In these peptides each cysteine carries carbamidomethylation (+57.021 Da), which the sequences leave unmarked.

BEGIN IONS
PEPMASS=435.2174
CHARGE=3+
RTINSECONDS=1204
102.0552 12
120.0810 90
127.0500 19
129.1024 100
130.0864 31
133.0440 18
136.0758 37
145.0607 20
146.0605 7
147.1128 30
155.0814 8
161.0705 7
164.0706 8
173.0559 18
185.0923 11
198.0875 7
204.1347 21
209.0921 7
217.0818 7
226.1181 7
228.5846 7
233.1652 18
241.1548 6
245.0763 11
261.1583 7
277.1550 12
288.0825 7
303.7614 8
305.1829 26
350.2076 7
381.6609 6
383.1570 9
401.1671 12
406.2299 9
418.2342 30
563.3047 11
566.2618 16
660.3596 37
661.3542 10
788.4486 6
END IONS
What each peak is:
ion	m/z
y(1)	147.1128
y(5)	563.3047
y(6)	660.3596
y(7)	788.4486
b(2)	173.0559
b(3)	288.0825
y(1)-H2O	129.1024
y(1)-NH3	130.0864
a(2)	145.0607
internal-GDEV	401.1671
imm(E)	102.0552
Peptide: DGDEVKPSESIK
Confidence in the match: almost certain
Mods: none | Elemental formula: C54H90N14O23 | Theoretical neutral mass: 1302.6303 Da | Precursor mass error: +0.0 ppm | Explained intensity: 39% | Cleavages seen: 6 of 11 | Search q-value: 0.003 | Protein: Protein Obscurin (Obsc, A8DYP0) | Location: 2257-2268 | Measured neutral mass: 1302.630 Da

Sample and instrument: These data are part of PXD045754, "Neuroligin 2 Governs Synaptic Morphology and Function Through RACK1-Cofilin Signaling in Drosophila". The sample was taken from Drosophila melanogaster. Sample details: extract: affinity pull-down. The protein sample was treated with trypsin for digestion. Fragment spectra were generated by HCD and measured on Q Exactive.